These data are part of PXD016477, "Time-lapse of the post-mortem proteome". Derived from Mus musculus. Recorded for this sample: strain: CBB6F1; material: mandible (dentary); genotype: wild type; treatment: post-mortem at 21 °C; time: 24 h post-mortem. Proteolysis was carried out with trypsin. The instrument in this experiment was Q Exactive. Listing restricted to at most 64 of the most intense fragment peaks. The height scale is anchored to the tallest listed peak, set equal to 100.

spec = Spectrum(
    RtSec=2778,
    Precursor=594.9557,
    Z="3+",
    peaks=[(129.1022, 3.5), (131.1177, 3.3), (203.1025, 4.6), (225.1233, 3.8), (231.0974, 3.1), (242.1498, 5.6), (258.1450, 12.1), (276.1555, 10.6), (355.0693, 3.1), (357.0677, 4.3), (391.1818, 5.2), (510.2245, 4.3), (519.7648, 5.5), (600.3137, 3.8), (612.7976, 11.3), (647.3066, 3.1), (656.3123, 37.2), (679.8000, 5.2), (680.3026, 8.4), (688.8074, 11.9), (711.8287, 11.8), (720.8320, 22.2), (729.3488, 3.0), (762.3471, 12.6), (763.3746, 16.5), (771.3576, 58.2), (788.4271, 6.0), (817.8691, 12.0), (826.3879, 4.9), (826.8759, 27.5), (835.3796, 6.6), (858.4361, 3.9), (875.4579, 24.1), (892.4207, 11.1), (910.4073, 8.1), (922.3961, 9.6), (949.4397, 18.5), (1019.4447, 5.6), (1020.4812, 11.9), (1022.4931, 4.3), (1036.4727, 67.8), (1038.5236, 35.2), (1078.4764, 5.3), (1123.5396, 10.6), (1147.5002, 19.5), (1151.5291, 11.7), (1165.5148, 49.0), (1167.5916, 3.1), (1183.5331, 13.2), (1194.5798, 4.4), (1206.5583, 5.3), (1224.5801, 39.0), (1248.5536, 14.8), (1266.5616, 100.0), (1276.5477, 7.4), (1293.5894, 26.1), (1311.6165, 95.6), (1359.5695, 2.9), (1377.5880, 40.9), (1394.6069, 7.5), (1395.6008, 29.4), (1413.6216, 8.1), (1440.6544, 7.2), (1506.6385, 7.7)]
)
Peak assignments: y1-H2O at 129.1022 | int(TE-CO) at 203.1025 | b2-NH3 at 225.1233 | int(TE) at 231.0974 | b2 at 242.1498 | y2-H2O at 258.1450 | y2 at 276.1555 | y3 at 391.1818 | y8 2+ at 519.7648 | y10 2+ at 612.7976 | y11-H2O 2+ at 647.3066 | y11 2+ at 656.3123 | y12-H2O 2+ at 711.8287 | y12 2+ at 720.8320 | y13-H2O 2+ at 762.3471 | y13 2+ at 771.3576 | y6 at 788.4271 | y14-H2O 2+ at 826.3879 | y14-NH3 2+ at 826.8759 | y14 2+ at 835.3796 | y7-NH3 at 858.4361 | y7 at 875.4579 | y8 at 1038.5236 | a10 at 1123.5396 | b10 at 1151.5291 | y10 at 1224.5801 | y11 at 1311.6165 | y12 at 1440.6544
Rank 1: LQTESGEYSRQLDEK
Est. probability: 99%
Modified residues: none | Theoretical neutral mass: 1781.8432 Da | Cleavages seen: 11 of 14 | Protein match: Myosin-1 (Myh1, Q5SX40) | Residues: 1287-1301 | Protein's organism: Mus musculus | Precursor neutral mass: 1781.845 Da | Order not shown by the fragments: G6-E7, Q11-L12, E14-K15